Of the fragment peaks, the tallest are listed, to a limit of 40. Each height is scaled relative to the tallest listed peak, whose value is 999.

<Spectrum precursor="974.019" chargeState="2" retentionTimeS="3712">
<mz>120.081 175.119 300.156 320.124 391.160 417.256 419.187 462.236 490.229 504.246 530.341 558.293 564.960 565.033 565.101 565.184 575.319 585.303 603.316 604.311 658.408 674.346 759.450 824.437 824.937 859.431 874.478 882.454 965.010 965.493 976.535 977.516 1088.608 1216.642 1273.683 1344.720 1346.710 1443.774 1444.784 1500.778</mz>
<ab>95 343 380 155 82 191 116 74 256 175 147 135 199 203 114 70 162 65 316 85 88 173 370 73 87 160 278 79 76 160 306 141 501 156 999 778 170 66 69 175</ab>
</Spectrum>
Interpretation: LADFGVAGQLTDTQIKRN
P(correct): 99%
Other candidates: -
Elemental formula: C84H139N25O28
Calculated mass: 1946.0221 Da
Explained intensity: 70%
Bond coverage: 11 of 17
Precursor neutral mass: 1946.023 Da
Order taken from the database: L1-D3, F4-G5, L10-T11, K16-N18
Interpreted peaks: {"120.081": "imm. F", "300.156": "b3+", "320.124": "DFG internal", "391.160": "ADFG internal", "417.256": "y3+", "504.246": "b5+", "530.341": "y4+", "575.319": "a6+", "585.303": "b6-H2O+", "603.316": "b6+", "658.408": "y5+", "674.346": "b7+", "759.450": "y6+", "824.437": "y15++", "824.937": "y15++ 13C", "859.431": "b9+", "874.478": "y7+", "965.010": "precursor-H2O++", "965.493": "precursor-NH3++", "1088.608": "y9+", "1216.642": "y10+", "1273.683": "y11+", "1344.720": "y12+", "1443.774": "y13+", "1444.784": "y13+ 13C"}

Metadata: The sample material stems from Homo sapiens. Spectra were acquired by HCD fragmentation.